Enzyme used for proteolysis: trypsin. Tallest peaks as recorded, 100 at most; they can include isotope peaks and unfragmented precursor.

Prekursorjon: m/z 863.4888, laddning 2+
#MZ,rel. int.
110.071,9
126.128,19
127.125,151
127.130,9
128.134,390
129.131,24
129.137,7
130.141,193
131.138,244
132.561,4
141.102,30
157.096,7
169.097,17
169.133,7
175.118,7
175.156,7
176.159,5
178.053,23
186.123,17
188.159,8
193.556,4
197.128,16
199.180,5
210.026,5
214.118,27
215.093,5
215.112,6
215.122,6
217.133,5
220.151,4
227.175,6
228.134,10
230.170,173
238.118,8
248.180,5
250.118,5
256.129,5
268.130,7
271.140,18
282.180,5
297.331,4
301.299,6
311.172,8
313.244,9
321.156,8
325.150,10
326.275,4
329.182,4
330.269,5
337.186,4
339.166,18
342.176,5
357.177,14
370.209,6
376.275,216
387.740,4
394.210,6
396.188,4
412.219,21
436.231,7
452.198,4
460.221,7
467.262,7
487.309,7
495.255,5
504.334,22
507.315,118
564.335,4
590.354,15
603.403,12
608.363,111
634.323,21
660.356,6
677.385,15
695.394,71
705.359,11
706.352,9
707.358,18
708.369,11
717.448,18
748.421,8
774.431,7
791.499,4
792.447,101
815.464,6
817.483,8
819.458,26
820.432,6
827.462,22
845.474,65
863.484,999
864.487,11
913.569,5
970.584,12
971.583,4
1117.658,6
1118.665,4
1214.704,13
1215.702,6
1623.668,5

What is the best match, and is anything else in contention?
- NVGVAAPFGPVNVQK(tmt) 90%

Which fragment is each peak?
tag reporter 126.128, tag reporter 127.125, tag reporter 127.130, tag reporter 128.134, tag reporter 129.131, tag reporter 129.137, tag reporter 130.141, tag reporter 131.138, a2 186.123, b2 214.118, b2 isotope 215.122, internal GVA 228.134, whole tag 230.170, b3 271.140, internal PVN 311.172, internal NVQ 342.176, b4 370.209, y1 376.275, y2-NH3 487.309, b6-NH3 495.255, y2 504.334, y3 603.403, y4 717.448, y13-NH3(2+) 748.421, y6 913.569, y7 970.584, y7 isotope 971.583, y8 1117.658, y8 isotope 1118.665, y9 1214.704, y9 isotope 1215.702

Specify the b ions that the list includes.
b2, b3 and b4.

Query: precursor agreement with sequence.
Error in ppm: -8.5 (calculated m/z 863.4961).